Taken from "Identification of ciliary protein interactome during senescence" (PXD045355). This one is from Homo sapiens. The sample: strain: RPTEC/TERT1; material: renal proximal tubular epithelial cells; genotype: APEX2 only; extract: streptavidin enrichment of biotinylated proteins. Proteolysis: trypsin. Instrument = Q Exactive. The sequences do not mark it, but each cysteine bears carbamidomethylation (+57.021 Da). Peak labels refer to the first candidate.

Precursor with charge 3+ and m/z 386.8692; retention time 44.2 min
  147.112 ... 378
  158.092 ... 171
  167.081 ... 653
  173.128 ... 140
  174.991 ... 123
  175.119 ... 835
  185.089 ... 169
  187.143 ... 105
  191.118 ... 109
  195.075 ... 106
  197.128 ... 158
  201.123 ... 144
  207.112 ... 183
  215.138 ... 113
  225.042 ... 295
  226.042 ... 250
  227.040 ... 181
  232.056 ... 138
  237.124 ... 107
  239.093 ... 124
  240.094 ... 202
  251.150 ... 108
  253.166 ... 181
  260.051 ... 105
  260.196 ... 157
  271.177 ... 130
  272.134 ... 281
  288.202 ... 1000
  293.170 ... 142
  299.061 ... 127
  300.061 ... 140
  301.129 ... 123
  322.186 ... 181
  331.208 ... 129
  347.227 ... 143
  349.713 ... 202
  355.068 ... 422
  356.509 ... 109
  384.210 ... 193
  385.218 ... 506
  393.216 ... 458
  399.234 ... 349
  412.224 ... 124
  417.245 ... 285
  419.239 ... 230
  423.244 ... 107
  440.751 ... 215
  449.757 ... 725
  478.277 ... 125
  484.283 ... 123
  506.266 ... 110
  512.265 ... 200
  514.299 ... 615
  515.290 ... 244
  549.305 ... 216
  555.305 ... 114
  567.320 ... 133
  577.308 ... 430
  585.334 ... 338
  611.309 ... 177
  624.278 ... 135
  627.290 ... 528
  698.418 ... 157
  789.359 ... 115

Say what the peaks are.
288.20 (y2); 175.12 (y1); 449.76 (y7++); 514.30 (y4); 627.29 (b5-H2O); 385.22 (LRD internal); 393.22 (y6++); 399.23 (y3-H2O); 417.25 (y3); 440.75 (y7-H2O++); 512.27 (b4-H2O); 384.21 (y6-H2O++); 611.31 (y5-H2O); 158.09 (y1-NH3); 271.18 (y2-NH3)

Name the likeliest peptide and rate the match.
EMLRDPELR (99%)